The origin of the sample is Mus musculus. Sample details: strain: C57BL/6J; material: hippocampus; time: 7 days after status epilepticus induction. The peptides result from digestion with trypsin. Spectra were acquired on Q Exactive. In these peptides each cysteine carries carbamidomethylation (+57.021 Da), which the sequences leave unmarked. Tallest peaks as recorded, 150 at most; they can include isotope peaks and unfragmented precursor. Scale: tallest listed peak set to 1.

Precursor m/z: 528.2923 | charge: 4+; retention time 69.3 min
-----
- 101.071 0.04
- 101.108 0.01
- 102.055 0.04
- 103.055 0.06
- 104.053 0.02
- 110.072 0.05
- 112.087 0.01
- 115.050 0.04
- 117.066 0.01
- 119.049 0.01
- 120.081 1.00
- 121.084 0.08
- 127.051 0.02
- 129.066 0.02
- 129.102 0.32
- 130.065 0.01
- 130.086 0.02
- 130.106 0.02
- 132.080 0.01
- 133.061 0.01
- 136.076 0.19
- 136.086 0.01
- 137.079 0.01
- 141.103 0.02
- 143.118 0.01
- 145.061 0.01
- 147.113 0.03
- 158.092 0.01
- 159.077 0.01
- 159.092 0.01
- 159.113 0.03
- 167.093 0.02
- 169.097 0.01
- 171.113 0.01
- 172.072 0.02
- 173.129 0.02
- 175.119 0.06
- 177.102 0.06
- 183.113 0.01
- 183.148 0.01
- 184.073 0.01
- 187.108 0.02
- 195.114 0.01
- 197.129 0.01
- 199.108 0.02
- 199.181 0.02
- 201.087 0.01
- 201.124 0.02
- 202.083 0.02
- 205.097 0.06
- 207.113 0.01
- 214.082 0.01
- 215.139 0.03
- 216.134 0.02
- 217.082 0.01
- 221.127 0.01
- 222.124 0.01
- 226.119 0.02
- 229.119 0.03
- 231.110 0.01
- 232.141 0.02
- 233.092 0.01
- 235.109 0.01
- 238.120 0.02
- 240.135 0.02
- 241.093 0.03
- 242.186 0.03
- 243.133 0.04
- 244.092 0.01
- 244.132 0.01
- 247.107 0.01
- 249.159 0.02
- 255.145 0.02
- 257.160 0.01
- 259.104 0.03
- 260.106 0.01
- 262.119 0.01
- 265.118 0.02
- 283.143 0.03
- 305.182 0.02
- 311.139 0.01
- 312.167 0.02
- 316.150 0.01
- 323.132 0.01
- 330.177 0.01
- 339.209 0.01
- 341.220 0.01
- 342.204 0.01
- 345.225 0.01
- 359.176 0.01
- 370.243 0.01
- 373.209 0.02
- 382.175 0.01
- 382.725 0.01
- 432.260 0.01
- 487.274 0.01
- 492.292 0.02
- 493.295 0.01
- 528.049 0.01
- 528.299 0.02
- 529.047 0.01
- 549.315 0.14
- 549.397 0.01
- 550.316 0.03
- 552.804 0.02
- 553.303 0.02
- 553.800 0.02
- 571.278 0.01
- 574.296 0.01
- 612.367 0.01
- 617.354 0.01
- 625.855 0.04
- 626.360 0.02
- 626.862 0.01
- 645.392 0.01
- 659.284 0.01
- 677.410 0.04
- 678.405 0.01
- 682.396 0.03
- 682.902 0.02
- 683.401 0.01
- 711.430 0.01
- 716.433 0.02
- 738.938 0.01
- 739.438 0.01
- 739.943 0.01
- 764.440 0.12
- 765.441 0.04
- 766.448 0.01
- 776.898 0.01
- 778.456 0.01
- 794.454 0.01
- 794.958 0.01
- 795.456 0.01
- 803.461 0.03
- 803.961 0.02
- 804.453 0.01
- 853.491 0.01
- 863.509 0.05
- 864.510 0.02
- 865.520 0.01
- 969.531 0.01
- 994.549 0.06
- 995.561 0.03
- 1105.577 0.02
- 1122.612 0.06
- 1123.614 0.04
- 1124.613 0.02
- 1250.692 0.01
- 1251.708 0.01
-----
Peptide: FGGGSVELLKQMVSKGFLGR [0.99]
Mods: none
Molecular formula: C95H156N26O26S
Theoretical neutral mass: 2109.1405 Da
Mass error: -0.2 ppm
Explained intensity: 66%
From protein: Trifunctional enzyme subunit alpha, mitochondrial (Hadha, Q8BMS1)
Location: 611-630
Observed mass: 2109.140 Da
Order taken from the database: F1-G2, G4-V6
Peaks accounted for: [(101.071, "Q immonium"), (101.108, "K immonium"), (102.055, "E immonium"), (104.053, "M immonium"), (112.087, "R-NH3 immonium"), (115.050, "internal GG"), (117.066, "internal GS-CO"), (120.081, "F immonium"), (121.084, "F immonium 13C"), (127.051, "internal GS-H2O"), (143.118, "internal LG-CO"), (145.061, "internal GS"), (158.092, "y1-NH3"), (159.113, "internal SV-CO"), (169.097, "internal SV-H2O"), (171.113, "internal LG"), (172.072, "internal GGG"), (175.119, "y1"), (177.102, "a2"), (184.073, "internal GGS-H2O"), (187.108, "internal SV"), (201.124, "internal VE-CO"), (202.083, "internal GGS"), (205.097, "b2"), (215.139, "internal EL-CO"), (216.134, "internal SK"), (229.119, "internal VE"), (232.141, "y2"), (242.186, "internal LK"), (243.133, "internal EL"), (257.160, "internal KQ"), (259.104, "internal GGGS"), (260.106, "internal QM"), (262.119, "b3"), (316.150, "internal SVE"), (339.209, "y6 2+"), (342.204, "internal VEL"), (345.225, "y3"), (359.176, "internal QMV"), (370.243, "internal LKQ"), (382.725, "y7 2+"), (432.260, "y8 2+"), (492.292, "y4"), (493.295, "y4 13C"), (549.315, "y5"), (550.316, "y5 13C"), (552.804, "y10-H2O 2+"), (553.303, "y10-H2O 2+ 13C"), (553.800, "y10-H2O 2+ 13C2"), (625.855, "y11 2+"), (626.360, "y11 2+ 13C"), (626.862, "y11 2+ 13C2"), (677.410, "y6"), (682.396, "y12 2+"), (682.902, "y12 2+ 13C"), (683.401, "y12 2+ 13C2"), (738.938, "y13 2+"), (739.438, "y13 2+ 13C"), (739.943, "y13 2+ 13C2"), (764.440, "y7"), (765.441, "y7 13C"), (766.448, "y7 13C2"), (794.454, "y14-H2O 2+"), (794.958, "y14-H2O 2+ 13C"), (795.456, "y14-H2O 2+ 13C2"), (803.461, "y14 2+"), (803.961, "y14 2+ 13C"), (863.509, "y8"), (864.510, "y8 13C"), (865.520, "y8 13C2"), (994.549, "y9"), (1105.577, "y10-NH3"), (1122.612, "y10"), (1123.614, "y10 13C"), (1124.613, "y10 13C2"), (1250.692, "y11")]